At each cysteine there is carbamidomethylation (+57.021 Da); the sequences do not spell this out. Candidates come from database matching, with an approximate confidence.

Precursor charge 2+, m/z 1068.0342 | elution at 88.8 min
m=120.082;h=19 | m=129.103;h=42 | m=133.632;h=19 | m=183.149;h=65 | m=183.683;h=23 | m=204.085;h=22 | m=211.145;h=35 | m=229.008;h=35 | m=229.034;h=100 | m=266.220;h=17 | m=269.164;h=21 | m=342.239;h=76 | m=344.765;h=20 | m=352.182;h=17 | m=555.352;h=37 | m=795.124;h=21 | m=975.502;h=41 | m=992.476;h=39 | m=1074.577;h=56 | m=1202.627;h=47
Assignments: y3 = 342.239, b9 = 1074.577, b11 = 1202.627, b8 = 975.502, b5 = 555.352
Potential peptides:
* KAIEIYEQVGANTM[+15.9949]DNPLL - 90%
PTMs: oxidation on M14
Calculated mass: 2134.0616 Da
Precursor error: -3.6 ppm
Intensity explained: 34%
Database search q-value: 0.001
Source protein: Beta-soluble NSF attachment protein (NAPB, Q9H115)
Species: Homo sapiens
Measured neutral mass: 2134.054 Da
Order taken from the database: K1-I5, Y6-Q8, G10-A11, N12-N16, P17-L19

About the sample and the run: organism=Homo sapiens. Experimental condition: material: frontal cortex; clinical group: Alzheimer's disease. The digestion used Lys-N. The mass spectrometer used was Orbitrap Eclipse, with HCD as the fragmentation method.